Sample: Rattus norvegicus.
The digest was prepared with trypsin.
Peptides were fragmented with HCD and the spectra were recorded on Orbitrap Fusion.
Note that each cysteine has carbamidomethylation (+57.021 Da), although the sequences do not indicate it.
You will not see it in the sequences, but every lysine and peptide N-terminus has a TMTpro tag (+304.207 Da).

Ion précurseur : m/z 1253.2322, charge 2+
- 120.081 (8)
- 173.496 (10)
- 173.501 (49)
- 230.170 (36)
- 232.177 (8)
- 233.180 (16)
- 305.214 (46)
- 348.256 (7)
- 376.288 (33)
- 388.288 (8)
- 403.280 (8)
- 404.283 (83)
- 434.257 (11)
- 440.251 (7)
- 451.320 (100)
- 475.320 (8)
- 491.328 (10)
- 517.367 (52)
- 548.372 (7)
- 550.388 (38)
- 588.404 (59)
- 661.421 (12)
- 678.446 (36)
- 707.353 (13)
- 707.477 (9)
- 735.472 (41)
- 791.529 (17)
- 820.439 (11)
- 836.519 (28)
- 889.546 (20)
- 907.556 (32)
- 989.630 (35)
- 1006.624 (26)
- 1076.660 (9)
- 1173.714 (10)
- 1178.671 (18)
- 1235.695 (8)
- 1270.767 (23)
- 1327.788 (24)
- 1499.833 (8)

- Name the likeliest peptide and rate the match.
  {"VLAFTAVGDGPPSPTIQVK": "high, 99%"}

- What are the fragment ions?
  y1 451.320
b1 404.283
b3 588.404
b2 517.367
cleaved tag 305.214
b4 735.472
y2 550.388
y3 678.446
y6 989.630
a1 376.288
b6 907.556
b5 836.519
b7 1006.624
y10 1327.788
y9 1270.767
b6-H2O 889.546
b9 1178.671
y4 791.529
y3-NH3 661.421
y8 1173.714
y7 1076.660
a4 707.477
imm(F) 120.081
b10 1235.695
y12 1499.833
PTIQ internal 440.251